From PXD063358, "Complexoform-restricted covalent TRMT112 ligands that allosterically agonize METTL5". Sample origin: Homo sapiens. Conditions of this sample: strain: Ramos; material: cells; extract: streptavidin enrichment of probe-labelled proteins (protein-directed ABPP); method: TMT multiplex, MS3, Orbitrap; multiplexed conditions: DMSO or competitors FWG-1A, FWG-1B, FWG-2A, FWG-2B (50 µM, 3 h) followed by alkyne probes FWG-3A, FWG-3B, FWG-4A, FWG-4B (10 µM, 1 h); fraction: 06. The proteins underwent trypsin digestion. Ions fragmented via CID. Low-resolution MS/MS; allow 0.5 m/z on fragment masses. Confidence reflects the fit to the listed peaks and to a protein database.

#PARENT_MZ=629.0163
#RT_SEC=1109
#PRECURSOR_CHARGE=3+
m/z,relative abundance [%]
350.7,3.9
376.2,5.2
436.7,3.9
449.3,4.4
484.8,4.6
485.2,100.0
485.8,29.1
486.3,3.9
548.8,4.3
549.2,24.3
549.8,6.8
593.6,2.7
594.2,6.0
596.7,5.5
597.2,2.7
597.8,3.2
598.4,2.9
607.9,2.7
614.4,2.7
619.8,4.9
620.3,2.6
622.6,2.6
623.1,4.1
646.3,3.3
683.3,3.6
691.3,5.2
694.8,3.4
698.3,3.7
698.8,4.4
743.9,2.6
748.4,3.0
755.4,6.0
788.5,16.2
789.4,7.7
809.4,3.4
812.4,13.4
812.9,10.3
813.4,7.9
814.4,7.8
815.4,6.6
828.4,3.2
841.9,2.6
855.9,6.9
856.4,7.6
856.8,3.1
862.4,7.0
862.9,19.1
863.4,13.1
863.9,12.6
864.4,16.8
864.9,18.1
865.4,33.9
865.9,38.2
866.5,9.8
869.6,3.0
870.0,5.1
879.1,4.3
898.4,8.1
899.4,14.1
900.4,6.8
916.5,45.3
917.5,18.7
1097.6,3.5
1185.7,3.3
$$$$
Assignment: [TMTpro]-APARPGDQPPPPPQR 99%
Chemical formula: C77[13C]7H134N24[15N]2O23 | Error: -1.1 ppm | Bond coverage: 7 of 14 | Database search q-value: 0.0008 | Protein match: Suppressor APC domain-containing protein 2 (SAPCD2, Q86UD0) | Protein positions: 108-122 | Organism: Homo sapiens | Measured neutral mass: 1884.027 Da
Fragment matches:
376.2,b1
485.2,b7(2+)
549.2,b8(2+)
594.2,y5
646.3,b10(2+)
691.3,y6
755.4,y14(2+)
788.5,y7
789.4,y7 isotope
855.9,b14(2+)
899.4,y8-NH3
900.4,y8-NH3 isotope
916.5,y8
917.5,y8 isotope
1097.6,b8
1185.7,y11